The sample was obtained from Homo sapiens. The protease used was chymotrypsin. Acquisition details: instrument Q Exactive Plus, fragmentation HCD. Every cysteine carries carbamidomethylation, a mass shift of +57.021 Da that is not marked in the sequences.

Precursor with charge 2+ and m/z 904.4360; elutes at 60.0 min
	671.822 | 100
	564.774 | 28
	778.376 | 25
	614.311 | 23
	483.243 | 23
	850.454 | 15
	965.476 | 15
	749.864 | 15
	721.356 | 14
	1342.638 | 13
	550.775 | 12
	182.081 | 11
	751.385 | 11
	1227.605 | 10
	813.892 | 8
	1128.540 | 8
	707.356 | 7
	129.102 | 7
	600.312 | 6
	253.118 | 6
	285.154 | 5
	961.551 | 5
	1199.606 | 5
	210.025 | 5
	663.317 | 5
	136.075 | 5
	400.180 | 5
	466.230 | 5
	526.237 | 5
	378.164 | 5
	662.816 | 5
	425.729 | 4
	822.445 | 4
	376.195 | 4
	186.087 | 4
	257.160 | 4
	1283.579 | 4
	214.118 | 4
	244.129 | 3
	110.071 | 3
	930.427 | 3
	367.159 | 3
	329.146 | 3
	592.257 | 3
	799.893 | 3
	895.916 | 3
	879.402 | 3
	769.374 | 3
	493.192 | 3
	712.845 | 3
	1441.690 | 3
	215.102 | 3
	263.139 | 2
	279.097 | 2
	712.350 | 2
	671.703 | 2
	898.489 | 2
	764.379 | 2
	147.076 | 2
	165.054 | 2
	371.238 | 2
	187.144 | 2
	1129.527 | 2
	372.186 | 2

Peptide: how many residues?
Length: 16 residues.

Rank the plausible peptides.
  TIRNEHVDYVDVGGAY - very high

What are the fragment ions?
182.081 [y1], 253.118 [y2], 367.159 [y4], 466.230 [y5], 371.238 [b3], 751.385 [b6], 850.454 [b7], 965.476 [b8], 483.243 [b8^2+], 1128.540 [b9], 564.774 [b9^2+], 1227.605 [b10], 614.311 [b10^2+], 1342.638 [b11], 671.822 [b11^2+], 1441.690 [b12], 721.356 [b12^2+], 749.864 [b13^2+], 778.376 [b14^2+], 813.892 [b15^2+], 662.816 [b11-H2O^2+], 663.317 [b11-NH3^2+], 712.350 [b12-H2O^2+], 712.845 [b12-NH3^2+], 769.374 [b14-H2O^2+], 187.144 [a2], 1199.606 [a10], 895.916 [p-NH3^2+], 186.087 [GGA internal], 214.118 [VGG internal], 215.102 [VD internal], 263.139 [YV internal], 279.097 [DY internal], 285.154 [VGGA internal], 329.146 [DVGG internal], 378.164 [VDY internal], 493.192 [DYVD internal], 110.071 [imm. H], 136.075 [imm. Y]